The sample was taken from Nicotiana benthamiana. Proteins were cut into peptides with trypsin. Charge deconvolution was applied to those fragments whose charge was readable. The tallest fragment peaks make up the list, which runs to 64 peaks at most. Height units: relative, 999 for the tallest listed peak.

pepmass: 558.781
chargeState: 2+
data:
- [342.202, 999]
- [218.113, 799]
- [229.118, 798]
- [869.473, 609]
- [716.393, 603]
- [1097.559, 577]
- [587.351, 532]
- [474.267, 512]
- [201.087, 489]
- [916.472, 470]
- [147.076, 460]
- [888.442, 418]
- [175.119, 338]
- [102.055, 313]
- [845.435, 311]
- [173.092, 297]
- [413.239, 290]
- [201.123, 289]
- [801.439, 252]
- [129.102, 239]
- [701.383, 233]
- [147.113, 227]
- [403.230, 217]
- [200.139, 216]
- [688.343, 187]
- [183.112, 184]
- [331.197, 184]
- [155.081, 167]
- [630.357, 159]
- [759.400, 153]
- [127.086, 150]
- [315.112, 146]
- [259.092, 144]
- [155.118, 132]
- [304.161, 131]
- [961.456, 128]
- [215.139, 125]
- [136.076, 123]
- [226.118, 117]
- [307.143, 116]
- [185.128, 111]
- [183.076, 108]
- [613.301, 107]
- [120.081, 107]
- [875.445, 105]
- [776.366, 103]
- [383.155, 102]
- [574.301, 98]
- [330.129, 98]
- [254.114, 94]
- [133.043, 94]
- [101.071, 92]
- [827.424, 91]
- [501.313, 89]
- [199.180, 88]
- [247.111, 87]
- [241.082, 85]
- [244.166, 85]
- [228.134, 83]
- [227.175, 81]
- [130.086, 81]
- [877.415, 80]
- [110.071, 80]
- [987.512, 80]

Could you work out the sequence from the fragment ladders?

The 2+ precursor ion, m/z 558.781, has neutral mass 1115.547 Da.

y series | from C-terminus | start H2O + H+ (19.018):
y1 175.119: +156.101 = R
y2 304.161: +129.042 = E
y3 403.230: +99.069 = V
y4 474.267: +71.037 = A
y5 587.351: +113.084 = L/I
y6 716.393: +129.042 = E
y7 845.435: +129.042 = E
y8 916.472: +71.037 = A
y9 987.512: +71.040 = A
End of the y ladder to MH+: 129.04 = E

The matched peptide is EAAEELAVER, calculated mass 1115.546 Da. Telling L from I takes more than these masses.

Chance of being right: 99%
Matched peaks: 716.393 = y6, 587.351 = y5, 474.267 = y4, 201.087 = b2, 916.472 = y8, 175.119 = y1, 102.055 = a1, 845.435 = y7, 173.092 = a2, 413.239 = int ELAV, 403.230 = y3, 304.161 = y2, 183.076 = b2-18, 383.155 = b4-18, 330.129 = int AEE, 254.114 = b3-18, 827.424 = y7-18, 987.512 = y9